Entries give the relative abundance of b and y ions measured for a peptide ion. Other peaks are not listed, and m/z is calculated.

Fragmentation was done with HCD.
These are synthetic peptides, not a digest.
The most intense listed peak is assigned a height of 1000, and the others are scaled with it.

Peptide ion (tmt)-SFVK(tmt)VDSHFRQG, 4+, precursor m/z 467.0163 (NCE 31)
204.098 | 10 [y_2]; 317.202 | 20 [b_1];
322.667 | 160 [y_5++]; 360.199 | 60 [y_3];
366.183 | 310 [y_6++]; 423.696 | 20 [y_7++];
453.599 | 10 [b_8+++]; 460.802 | 400 [b_4++];
464.271 | 170 [b_2]; 473.230 | 10 [y_8++];
507.267 | 510 [y_4]; 510.336 | 70 [b_5++];
554.656 | 10 [b_10+++]; 563.339 | 30 [b_3];
567.850 | 1000 [b_6++]; 611.366 | 280 [b_7++];
644.326 | 100 [y_5]; 651.859 | 50 [y_9++];
679.895 | 10 [b_8++]; 701.394 | 10 [y_10++];
731.358 | 100 [y_6]; 846.385 | 100 [y_7];
945.454 | 20 [y_8]

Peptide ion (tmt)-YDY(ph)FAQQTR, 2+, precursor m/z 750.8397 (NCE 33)
175.119 | 600 [y_1]; 276.167 | 310 [y_2];
393.234 | 430 [b_1]; 404.225 | 320 [y_3];
508.260 | 1000 [b_2]; 532.284 | 210 [y_4];
603.321 | 180 [y_5]; 898.359 | 440 [b_4];
969.396 | 520 [b_5]; 993.419 | 520 [y_7];
1097.454 | 450 [b_6]; 1108.446 | 340 [y_8];
1225.513 | 210 [b_7]; 1326.561 | 180 [b_8]

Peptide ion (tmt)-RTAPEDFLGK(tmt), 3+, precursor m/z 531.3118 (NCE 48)
193.639 | 120 [b_1++]; 244.163 | 120 [b_2++];
279.682 | 90 [b_3++]; 328.208 | 110 [b_4++];
376.276 | 190 [y_1]; 386.271 | 100 [b_1];
392.729 | 260 [b_5++]; 433.297 | 1000 [y_2];
450.243 | 970 [b_6++]; 487.319 | 30 [b_2];
523.777 | 30 [b_7++]; 546.381 | 220 [y_3];
558.356 | 40 [b_3]; 693.450 | 60 [y_4];
784.451 | 50 [b_5]; 808.477 | 20 [y_5];
899.478 | 240 [b_6]; 1046.547 | 10 [b_7]

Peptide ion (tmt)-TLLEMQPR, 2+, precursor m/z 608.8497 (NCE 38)
175.119 | 180 [y_1]; 272.172 | 370 [y_2];
331.218 | 460 [b_1]; 400.230 | 60 [y_3];
444.302 | 410 [b_2]; 531.271 | 490 [y_4];
557.386 | 380 [b_3]; 660.313 | 140 [y_5];
686.429 | 1000 [b_4]; 773.397 | 160 [y_6];
817.469 | 290 [b_5]; 886.482 | 210 [y_7];
945.528 | 200 [b_6]

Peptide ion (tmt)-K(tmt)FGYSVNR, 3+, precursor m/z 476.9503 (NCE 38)
175.119 | 720 [y_1]; 289.162 | 60 [y_2];
294.218 | 200 [b_1++]; 367.752 | 80 [b_2++];
388.230 | 60 [y_3]; 396.263 | 260 [b_3++];
475.262 | 170 [y_4]; 477.794 | 500 [b_4++];
521.310 | 1000 [b_5++]; 570.845 | 190 [b_6++];
587.428 | 30 [b_1]; 627.866 | 350 [b_7++];
695.347 | 190 [y_6]; 791.518 | 20 [b_3];
842.416 | 240 [y_7]; 954.581 | 30 [b_4]